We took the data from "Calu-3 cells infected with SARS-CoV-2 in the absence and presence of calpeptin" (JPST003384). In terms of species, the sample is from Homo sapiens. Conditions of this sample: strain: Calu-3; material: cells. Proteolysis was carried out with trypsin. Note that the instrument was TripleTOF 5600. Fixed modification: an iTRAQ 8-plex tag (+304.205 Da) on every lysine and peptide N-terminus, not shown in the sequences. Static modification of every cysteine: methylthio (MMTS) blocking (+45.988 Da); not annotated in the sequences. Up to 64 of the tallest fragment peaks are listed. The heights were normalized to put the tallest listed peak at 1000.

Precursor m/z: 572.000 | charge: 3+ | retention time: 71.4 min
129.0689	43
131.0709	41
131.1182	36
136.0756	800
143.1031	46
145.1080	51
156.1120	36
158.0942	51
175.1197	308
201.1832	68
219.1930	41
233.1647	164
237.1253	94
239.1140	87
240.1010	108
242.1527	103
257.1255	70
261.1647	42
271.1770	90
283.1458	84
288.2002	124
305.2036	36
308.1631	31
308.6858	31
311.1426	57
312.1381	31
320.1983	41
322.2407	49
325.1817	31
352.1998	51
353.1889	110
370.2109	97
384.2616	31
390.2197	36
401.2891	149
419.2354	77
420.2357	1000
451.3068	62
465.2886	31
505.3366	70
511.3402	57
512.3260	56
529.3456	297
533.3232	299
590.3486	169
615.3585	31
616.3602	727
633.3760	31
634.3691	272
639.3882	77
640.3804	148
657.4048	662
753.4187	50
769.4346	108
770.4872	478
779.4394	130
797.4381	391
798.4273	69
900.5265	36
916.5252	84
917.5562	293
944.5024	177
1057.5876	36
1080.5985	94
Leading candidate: DITYFIQQLLR
Confidence: 99%
Other candidates: none in contention
Modifications: only the fixed ones
Cleavages seen: 10 of 10
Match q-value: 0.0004
Observed mass: 1712.978 Da
Order not shown by the fragments: none
Annotated peaks: y1 = 175.1197, y2 = 288.2002, y3 = 401.2891, y4 = 529.3456, y5 = 657.4048, y6 = 770.4872, y7 = 917.5562, b1 = 420.2357, b2 = 533.3232, b3 = 634.3691, b4 = 797.4381, b5 = 944.5024, b6 = 1057.5876, y1-NH3 = 158.0942, y2-NH3 = 271.1770, y3-NH3 = 384.2616, y4-NH3 = 512.3260, y5-NH3 = 640.3804, y7-NH3 = 900.5265, b3-H2O = 616.3602, a4 = 769.4346, internal QQ = 257.1255, internal IQQ = 370.2109, imm Y = 136.0756